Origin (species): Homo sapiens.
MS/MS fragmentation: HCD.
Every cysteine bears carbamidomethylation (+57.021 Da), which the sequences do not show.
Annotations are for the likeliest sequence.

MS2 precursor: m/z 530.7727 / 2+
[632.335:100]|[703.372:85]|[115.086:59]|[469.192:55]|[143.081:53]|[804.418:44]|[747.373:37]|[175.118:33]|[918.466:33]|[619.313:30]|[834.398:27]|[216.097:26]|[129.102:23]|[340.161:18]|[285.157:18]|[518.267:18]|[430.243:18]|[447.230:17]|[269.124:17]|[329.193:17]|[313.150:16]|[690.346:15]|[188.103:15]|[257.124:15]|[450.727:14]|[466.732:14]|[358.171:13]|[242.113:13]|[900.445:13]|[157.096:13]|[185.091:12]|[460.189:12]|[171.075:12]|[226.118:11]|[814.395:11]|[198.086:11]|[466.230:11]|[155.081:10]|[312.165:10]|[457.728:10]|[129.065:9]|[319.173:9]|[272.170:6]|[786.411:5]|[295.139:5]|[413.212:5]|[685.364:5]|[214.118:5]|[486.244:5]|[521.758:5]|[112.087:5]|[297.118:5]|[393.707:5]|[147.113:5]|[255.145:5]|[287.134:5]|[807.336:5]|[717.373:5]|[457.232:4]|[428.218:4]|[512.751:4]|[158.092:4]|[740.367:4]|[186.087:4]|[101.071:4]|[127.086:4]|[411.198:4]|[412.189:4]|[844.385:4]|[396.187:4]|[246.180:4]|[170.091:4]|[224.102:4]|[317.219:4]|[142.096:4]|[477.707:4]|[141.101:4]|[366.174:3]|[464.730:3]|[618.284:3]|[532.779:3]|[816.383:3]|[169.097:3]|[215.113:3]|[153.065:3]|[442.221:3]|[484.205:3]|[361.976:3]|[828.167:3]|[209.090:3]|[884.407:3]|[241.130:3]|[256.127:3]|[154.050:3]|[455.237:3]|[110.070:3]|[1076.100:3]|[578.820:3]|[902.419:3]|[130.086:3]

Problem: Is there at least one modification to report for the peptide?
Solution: No reportable modification.

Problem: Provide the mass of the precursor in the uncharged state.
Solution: 1059.531 Da, where the mass equals 2 times (m/z − 1.00728).

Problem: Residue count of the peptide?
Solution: 11 amino acid residues.

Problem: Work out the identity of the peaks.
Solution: 175.118 -> y1; 272.170 -> y2; 329.193 -> y3; 430.243 -> y4; 632.335 -> y6; 703.372 -> y7; 804.418 -> y8; 918.466 -> y9; 143.081 -> b2; 257.124 -> b3; 358.171 -> b4; 158.092 -> y1-NH3; 255.145 -> y2-NH3; 312.165 -> y3-NH3; 413.212 -> y4-NH3; 685.364 -> y7-H2O; 786.411 -> y8-H2O; 393.707 -> y8-H2O++; 900.445 -> y9-H2O; 450.727 -> y9-H2O++; 486.244 -> y10-H2O++; 340.161 -> b4-H2O; 411.198 -> b5-H2O; 115.086 -> a2; 127.086 -> int. GP-CO; 155.081 -> int. GP; 186.087 -> int. AN; 188.103 -> int. NT-CO; 198.086 -> int. NT-H2O; 216.097 -> int. NT; 256.127 -> int. TGP; 269.124 -> int. ANT-H2O; 287.134 -> int. ANT; 112.087 -> imm R-NH3

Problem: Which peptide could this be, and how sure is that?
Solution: AANTATTTGPR, probability 99%